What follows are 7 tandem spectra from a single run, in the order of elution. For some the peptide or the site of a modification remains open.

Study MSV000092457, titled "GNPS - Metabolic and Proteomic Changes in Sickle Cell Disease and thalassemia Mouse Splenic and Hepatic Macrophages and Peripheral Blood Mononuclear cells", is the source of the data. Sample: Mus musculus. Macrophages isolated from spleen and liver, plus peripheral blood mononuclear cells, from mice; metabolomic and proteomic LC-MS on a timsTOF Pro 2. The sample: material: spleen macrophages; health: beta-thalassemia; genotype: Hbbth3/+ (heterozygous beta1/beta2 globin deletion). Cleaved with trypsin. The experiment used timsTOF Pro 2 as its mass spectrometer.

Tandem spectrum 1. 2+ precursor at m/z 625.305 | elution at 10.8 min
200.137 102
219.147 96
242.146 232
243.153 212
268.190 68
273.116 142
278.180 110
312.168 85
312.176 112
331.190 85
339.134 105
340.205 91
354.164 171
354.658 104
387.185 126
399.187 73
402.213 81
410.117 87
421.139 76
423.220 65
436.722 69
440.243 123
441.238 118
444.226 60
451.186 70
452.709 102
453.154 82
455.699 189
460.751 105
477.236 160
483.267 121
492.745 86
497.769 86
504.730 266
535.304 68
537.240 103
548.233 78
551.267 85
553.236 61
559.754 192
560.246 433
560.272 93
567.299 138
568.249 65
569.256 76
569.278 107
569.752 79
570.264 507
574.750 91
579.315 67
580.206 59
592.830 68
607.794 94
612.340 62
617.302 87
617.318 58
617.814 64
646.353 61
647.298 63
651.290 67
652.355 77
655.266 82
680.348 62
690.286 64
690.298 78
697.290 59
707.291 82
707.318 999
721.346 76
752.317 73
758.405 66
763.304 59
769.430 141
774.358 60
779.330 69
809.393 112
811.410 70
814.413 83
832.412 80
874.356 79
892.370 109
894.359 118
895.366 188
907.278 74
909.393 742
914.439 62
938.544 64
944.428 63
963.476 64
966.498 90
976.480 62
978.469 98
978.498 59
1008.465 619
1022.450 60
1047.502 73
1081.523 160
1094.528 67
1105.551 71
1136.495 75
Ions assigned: b2+ at 242.146 | y2+ at 312.176 | y5++ at 354.164 | y7++ at 504.730 | y4-NH3+ at 553.236 | y8-H2O++ at 559.754 | y8-NH3++ at 560.246 | internal VW[+15.9949]HE at 568.249 | y4+ at 570.264 | a5+ at 652.355 | b5+ at 680.348 | y5-NH3+ at 690.298 | y5+ at 707.318 | b6+ at 809.393 | y6-NH3+ at 892.370 | y6+ at 909.393 | y7+ at 1008.465
Putative IDs:
1. IQVW[+15.9949]HEEHR [75%]
2. something else [25%]

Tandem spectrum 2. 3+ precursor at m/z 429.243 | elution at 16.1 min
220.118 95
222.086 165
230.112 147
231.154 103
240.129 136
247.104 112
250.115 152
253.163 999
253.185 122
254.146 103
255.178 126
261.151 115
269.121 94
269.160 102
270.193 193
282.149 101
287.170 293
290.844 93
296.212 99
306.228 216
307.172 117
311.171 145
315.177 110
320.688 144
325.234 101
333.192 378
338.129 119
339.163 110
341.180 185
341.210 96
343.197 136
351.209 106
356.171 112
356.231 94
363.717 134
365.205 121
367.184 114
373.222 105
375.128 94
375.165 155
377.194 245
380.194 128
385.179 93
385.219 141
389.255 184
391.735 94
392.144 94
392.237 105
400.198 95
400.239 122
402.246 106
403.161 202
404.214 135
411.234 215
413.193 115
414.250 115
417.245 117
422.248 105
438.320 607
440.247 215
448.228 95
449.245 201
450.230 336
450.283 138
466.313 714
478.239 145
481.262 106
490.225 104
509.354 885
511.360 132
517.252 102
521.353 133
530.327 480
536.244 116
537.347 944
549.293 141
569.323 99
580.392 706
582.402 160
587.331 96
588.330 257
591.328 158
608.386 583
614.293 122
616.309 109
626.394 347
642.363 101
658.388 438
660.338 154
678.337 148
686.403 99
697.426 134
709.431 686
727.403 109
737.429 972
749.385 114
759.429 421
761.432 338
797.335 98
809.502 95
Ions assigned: b2-NH3+ at 253.163 | y3-H2O+ at 269.160 | b2+ at 270.193 | y3+ at 287.170 | a4+ at 438.320 | y4+ at 450.230 | b4+ at 466.313 | a5+ at 509.354 | b5+ at 537.347 | y5+ at 549.293 | a6+ at 580.392 | b6+ at 608.386 | y6-H2O+ at 660.338 | y6+ at 678.337 | a7+ at 709.431 | b7+ at 737.429 | y7+ at 749.385
Putative IDs:
1. LRPVAAEVYGT[-18.0106]K [85%]
2. something else [15%]

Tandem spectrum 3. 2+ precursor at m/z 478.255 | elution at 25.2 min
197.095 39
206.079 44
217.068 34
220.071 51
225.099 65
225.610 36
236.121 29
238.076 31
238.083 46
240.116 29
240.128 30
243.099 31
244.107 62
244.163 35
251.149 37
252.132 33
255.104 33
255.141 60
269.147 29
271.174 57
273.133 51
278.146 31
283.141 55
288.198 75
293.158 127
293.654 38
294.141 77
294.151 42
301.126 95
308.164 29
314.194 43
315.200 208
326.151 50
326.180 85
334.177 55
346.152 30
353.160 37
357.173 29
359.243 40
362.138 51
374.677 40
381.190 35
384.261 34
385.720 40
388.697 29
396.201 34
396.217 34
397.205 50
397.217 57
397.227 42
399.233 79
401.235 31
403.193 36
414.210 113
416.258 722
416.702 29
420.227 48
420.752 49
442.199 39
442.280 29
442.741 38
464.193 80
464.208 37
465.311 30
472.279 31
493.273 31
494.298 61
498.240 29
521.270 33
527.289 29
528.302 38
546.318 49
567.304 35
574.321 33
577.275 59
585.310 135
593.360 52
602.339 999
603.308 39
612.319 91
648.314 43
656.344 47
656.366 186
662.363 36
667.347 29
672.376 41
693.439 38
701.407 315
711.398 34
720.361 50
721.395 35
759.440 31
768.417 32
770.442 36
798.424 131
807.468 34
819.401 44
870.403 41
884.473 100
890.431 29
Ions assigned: b3-NH3+ at 238.083 | internal WG at 244.107 | b3+ at 255.104 | y2-NH3+ at 271.174 | internal NS[-18.0106]V at 283.141 | y2+ at 288.198 | y5-NH3++ at 293.158 | y3+ at 359.243 | y7++ at 385.720 | y4-NH3+ at 399.233 | internal VWGA at 414.210 | y4+ at 416.258 | y8++ at 442.741 | y5-NH3+ at 585.310 | y5+ at 602.339 | y6+ at 701.407 | y7+ at 770.442 | y8+ at 884.473
Putative IDs:
1. ANS[-18.0106]VWGALR [90%]

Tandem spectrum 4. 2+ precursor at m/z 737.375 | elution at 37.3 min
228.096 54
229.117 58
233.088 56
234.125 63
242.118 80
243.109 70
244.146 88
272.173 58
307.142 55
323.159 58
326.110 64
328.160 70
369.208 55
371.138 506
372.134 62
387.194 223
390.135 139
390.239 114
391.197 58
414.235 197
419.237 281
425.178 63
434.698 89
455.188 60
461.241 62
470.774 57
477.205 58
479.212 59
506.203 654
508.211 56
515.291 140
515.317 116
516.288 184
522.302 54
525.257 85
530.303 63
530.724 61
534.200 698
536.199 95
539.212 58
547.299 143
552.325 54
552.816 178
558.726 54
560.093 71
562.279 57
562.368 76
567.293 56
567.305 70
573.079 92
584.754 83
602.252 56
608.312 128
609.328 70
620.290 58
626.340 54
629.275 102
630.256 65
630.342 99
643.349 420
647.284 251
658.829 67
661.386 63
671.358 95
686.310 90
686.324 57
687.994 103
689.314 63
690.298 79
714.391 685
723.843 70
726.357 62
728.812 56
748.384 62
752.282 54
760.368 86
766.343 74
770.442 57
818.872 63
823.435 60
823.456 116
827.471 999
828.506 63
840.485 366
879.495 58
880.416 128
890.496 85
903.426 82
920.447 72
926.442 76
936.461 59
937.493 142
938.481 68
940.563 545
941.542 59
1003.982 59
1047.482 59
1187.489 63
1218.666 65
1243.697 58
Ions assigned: b3+ at 371.138 | y3+ at 387.194 | internal YIL at 390.239 | y7++ at 414.235 | y8++ at 470.774 | a4+ at 506.203 | y4+ at 515.291 | b4+ at 534.200 | b5-H2O+ at 629.275 | b5-NH3+ at 630.256 | y5+ at 643.349 | b5+ at 647.284 | y6+ at 714.391 | b6+ at 760.368 | y7+ at 827.471 | y8+ at 940.563
Putative IDs:
1. C[+57.0215]LN[-17.0265]YILAQKPDR [70%]
2. something else [30%]

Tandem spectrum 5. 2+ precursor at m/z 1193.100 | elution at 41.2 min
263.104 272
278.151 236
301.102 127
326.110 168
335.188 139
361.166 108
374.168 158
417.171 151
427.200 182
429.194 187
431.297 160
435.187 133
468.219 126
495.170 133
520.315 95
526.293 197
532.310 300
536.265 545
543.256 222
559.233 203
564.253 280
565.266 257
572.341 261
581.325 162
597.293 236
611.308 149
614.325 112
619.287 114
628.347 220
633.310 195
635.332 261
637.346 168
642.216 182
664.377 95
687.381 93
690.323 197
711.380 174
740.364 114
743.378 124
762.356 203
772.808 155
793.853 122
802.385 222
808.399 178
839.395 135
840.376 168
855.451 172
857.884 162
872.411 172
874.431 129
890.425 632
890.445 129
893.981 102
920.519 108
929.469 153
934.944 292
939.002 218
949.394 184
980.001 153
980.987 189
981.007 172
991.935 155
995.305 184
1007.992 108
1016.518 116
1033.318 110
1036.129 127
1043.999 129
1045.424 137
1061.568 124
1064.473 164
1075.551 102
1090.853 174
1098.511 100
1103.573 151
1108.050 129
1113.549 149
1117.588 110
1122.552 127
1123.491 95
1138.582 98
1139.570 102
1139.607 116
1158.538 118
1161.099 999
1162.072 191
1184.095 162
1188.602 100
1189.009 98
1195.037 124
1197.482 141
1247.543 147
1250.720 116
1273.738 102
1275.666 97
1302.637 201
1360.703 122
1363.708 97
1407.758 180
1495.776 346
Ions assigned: b4+ at 427.200 | y4+ at 520.315 | a5+ at 536.265 | b5+ at 564.253 | y5+ at 635.332 | b7+ at 762.356 | b8-H2O+ at 872.411 | b8+ at 890.425 | y17++ at 980.001 | y10+ at 1138.582 | precursor-CH4SO++ at 1161.099 | precursor-H2O++ at 1184.095 | b12+ at 1360.703 | y13+ at 1495.776
Putative IDs:
1. C[+39.9949]IAVHPTQPFILTSSDDM[+15.9949]LIK [35%]
2. something else [65%]

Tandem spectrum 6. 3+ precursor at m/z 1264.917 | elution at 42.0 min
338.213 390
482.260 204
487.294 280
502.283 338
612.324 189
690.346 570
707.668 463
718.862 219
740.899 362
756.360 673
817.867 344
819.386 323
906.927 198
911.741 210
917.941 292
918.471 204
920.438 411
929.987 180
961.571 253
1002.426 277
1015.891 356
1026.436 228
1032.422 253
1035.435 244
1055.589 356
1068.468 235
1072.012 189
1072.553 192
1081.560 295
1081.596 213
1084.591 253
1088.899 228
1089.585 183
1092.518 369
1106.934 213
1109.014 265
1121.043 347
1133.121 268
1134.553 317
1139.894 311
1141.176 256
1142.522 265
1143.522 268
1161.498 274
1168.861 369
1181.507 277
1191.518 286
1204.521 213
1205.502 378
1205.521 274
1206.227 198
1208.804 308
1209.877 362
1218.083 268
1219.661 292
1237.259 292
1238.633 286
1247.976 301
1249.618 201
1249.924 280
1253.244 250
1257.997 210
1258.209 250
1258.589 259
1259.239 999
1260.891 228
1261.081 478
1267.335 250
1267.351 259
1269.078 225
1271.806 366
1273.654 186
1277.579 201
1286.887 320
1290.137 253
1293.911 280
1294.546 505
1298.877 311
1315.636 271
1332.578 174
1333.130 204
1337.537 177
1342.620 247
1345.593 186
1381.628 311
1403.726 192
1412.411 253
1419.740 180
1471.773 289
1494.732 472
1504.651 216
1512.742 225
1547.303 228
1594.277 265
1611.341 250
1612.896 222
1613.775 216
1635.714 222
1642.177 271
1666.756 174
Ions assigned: y5+ at 487.294 | b6+ at 690.346 | y14++ at 756.360 | b7+ at 819.386 | b8+ at 918.471 | precursor-NH3+++ at 1259.239 | y14-NH3+ at 1494.732 | b15-NH3+ at 1635.714
Putative IDs:
1. IYEGQVEVN[+0.9840]GGEYNVESIDGQPGAFTC[+57.0215]YLDAGLAR [20%]
2. IYEGQVEVNGGEYNVESIDGQPGAFTC[+57.0215]YLDAGLAR picked at isotope +1 [10%]
3. something else [70%]

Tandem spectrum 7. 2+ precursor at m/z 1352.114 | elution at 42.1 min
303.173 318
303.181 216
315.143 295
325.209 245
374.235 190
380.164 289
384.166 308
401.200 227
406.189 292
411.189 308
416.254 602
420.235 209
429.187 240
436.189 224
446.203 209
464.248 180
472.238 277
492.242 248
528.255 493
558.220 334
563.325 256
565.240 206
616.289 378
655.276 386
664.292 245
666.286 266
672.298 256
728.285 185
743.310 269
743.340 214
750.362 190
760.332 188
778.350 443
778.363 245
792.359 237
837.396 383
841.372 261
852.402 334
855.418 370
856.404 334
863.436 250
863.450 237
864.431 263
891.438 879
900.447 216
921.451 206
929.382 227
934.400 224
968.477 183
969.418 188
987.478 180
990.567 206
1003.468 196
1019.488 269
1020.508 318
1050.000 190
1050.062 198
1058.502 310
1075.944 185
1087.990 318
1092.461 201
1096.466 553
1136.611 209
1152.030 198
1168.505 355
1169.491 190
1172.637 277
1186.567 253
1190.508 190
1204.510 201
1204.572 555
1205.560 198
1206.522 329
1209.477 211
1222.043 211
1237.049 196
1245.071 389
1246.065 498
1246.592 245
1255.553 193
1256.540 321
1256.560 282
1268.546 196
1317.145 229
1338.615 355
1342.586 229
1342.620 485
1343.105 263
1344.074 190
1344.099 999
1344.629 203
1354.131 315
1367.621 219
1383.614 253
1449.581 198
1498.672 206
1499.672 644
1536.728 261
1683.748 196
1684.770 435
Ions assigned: y2+ at 303.181 | internal ISAE at 401.200 | y3+ at 416.254 | internal NWQ at 429.187 | internal QSYL at 492.242 | b4+ at 528.255 | y4+ at 563.325 | internal WQSY at 565.240 | b6-H2O+ at 760.332 | b6+ at 778.350 | y6+ at 852.402 | a7+ at 863.436 | b7+ at 891.438 | b8+ at 1019.488 | b9-H2O+ at 1058.502 | y18++ at 1087.990 | y8+ at 1096.466 | y19++ at 1152.030 | b10-H2O+ at 1186.567 | b10+ at 1204.572 | y20++ at 1245.071 | precursor-H2O++ at 1342.620 | precursor-NH3++ at 1343.105 | y11+ at 1367.621 | y12+ at 1498.672 | y12+ iso1 at 1499.672 | y14+ at 1683.748
Putative IDs:
1. VNWQSYLQGQMISAEDC[+57.0215]EFIQR picked at isotope +1 [90%]